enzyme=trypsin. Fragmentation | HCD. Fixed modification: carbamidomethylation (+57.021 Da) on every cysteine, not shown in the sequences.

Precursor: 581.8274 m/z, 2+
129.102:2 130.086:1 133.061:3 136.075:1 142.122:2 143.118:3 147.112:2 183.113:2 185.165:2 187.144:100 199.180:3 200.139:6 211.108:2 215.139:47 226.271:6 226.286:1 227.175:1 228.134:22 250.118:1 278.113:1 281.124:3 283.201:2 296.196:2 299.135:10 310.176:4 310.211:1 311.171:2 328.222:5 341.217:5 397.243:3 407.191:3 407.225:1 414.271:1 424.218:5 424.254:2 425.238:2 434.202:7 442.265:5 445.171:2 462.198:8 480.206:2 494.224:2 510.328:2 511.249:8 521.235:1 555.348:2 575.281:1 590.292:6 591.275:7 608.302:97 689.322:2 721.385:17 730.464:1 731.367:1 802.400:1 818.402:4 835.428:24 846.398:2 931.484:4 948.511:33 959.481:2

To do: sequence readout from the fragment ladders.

The precursor ion (m/z 581.8274, charge 2+) has a neutral mass of 1161.640 Da.

With water plus a proton (19.018) as the starting point, the y ladder from the C-terminus reads:
y1 147.112: +128.094 = K
y2 310.176: +163.064 = Y
y3 424.218: +114.042 = N
y4 511.249: +87.031 = S
y5 608.302: +97.053 = P
y6 721.385: +113.083 = L/I
y7 835.428: +114.043 = N
y8 948.511: +113.083 = L/I
What is left from the last y ion to MH+: 214.14 = a gap consistent with L/I + T

b series, read from the N-terminus, beginning at a proton (1.007):
b2 215.139: +214.132 = a gap consistent with L/I + T
b3 328.222: +113.083 = L/I
b4 442.265: +114.043 = N
b5 555.348: +113.083 = L/I

Sequence with mass gaps: {214.132}LNLPSNYK. L = Leu or Ile.

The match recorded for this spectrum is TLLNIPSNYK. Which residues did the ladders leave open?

TL accounts for the 214.132 gap (calc. 214.132).
Whole peptide: calculated 1161.639 Da, measured 1161.640.

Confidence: 99%
Peak annotations:
- y1, 147.112
- y2, 310.176
- y3, 424.218
- y4, 511.249
- y5, 608.302
- y6, 721.385
- y7, 835.428
- y8, 948.511
- b2, 215.139
- b3, 328.222
- b4, 442.265
- b5, 555.348
- y1-H2O, 129.102
- y1-NH3, 130.086
- y3-NH3, 407.191
- y4-NH3, 494.224
- y5-H2O, 590.292
- y5-NH3, 591.275
- y7-NH3, 818.402
- y8-NH3, 931.484
- b3-H2O, 310.211
- b4-H2O, 424.254
- b4-NH3, 425.238
- a2, 187.144
- a4, 414.271
- int LL-CO, 199.180
- int LN-CO, 200.139
- int LL, 227.175
- int LN, 228.134
- int NY-CO, 250.118
- int NY, 278.113
- int PSN-H2O, 281.124
- int PSN, 299.135
- int LLN, 341.217
- int PSNY, 462.198
- imm. Y, 136.075